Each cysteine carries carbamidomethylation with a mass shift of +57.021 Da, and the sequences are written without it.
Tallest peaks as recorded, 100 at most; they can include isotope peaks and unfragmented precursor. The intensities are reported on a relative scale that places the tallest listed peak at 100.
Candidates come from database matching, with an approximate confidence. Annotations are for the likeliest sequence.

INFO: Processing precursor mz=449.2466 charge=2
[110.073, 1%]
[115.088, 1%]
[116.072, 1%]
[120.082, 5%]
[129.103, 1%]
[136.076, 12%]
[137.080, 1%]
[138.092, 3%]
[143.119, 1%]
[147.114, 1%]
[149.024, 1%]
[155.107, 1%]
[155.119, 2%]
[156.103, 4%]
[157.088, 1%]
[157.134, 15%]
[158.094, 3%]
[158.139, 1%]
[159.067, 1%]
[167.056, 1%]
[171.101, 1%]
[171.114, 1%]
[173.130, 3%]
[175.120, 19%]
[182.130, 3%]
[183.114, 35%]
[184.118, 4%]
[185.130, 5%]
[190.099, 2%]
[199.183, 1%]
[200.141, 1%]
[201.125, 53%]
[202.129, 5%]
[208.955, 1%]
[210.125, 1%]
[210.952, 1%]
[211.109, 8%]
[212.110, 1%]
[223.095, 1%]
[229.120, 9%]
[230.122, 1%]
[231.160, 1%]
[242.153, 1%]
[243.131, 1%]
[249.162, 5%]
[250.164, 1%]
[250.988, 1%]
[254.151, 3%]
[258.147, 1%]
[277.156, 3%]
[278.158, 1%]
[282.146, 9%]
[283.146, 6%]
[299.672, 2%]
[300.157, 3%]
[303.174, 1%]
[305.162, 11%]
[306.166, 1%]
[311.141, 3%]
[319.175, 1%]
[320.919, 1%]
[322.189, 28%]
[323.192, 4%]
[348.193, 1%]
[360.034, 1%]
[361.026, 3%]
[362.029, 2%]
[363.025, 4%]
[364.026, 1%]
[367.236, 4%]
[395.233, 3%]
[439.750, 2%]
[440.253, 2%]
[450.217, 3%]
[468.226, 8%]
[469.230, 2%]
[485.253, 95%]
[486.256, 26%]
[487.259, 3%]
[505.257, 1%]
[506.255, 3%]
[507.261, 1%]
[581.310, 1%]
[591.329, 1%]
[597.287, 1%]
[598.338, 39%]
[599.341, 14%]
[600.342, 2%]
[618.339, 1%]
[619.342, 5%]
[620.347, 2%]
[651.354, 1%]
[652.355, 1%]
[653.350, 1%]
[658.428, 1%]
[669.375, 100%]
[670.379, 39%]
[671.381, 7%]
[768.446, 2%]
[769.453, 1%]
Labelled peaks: y5 = 669.375, y3 = 485.253, a2 = 201.125, y4 = 598.338, y5 isotope = 670.379, y2 = 322.189, y3 isotope = 486.256, y1 = 175.120, int AL-28 = 157.134, y4 isotope = 599.341, Imm-Y = 136.076, y2-17 = 305.162, b2 = 229.120, b3-18 = 282.146, y3-17 = 468.226, b2-18 = 211.109, y5 2nd isotope = 671.381, int YF-28 = 283.146, int AL = 185.130, a2 isotope = 202.129, int LY-28 = 249.162, Imm-F = 120.082, y2 isotope = 323.192, y3 2nd isotope = 487.259, int YF = 311.141, y1-17 = 158.094, b3 = 300.157, int LY = 277.156, b4-18 = 395.233, y6 = 768.446, y4(2+) = 299.672, y3-17 isotope = 469.230, y4 2nd isotope = 600.342, y5-17 = 652.355, int ALY = 348.193, y4-17 = 581.310, int LY-28 isotope = 250.164, int VA = 171.114, y6 isotope = 769.453, y2-17 isotope = 306.166, Imm-Y isotope = 137.080, int VA-28 = 143.119, int LY isotope = 278.158, int AL-28 isotope = 158.139, b2 isotope = 230.122, b2-18 isotope = 212.110
Top hit: Q[+0.9840]VALYFR (99%)
Intensity explained: 83%
Taxon: Homo sapiens
Observed mass: 896.479 Da

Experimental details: The analysed material came from Homo sapiens. Proteolysis was carried out with trypsin. The technique used to fragment the peptides was HCD.